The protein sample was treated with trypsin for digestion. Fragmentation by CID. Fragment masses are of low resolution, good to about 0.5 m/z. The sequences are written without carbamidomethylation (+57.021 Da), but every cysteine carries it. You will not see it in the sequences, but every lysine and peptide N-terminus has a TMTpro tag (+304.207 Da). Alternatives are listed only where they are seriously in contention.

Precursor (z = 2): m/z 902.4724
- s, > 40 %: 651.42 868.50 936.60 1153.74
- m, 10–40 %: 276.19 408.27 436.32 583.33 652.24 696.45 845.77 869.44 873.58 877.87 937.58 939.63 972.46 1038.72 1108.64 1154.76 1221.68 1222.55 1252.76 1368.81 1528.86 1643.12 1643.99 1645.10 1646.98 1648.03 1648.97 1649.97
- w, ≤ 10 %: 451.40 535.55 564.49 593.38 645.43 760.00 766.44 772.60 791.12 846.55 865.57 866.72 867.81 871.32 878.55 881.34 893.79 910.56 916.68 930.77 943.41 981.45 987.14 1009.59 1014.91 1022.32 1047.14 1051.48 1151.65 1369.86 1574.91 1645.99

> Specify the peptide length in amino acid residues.
13 amino acid residues.

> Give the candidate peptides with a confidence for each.
- MFLGDAVDVFETR [99%]

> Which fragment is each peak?
276.19 (y2) | 651.42 (y5) | 766.44 (y6) | 865.57 (y7) | 936.60 (y8) | 1051.48 (y9) | 1108.64 (y10) | 1221.68 (y11) | 1368.81 (y12) | 436.32 (b1) | 583.33 (b2) | 696.45 (b3) | 868.50 (b5) | 939.63 (b6) | 1038.72 (b7) | 1153.74 (b8) | 1252.76 (b9) | 1528.86 (b11) | 408.27 (a1) | 893.79 (parent-H2O++) | 652.24 (y5 iso1) | 869.44 (b5 iso1) | 937.58 (y8 iso1) | 1154.76 (b8 iso1) | 1222.55 (y11 iso1) | 1369.86 (y12 iso1)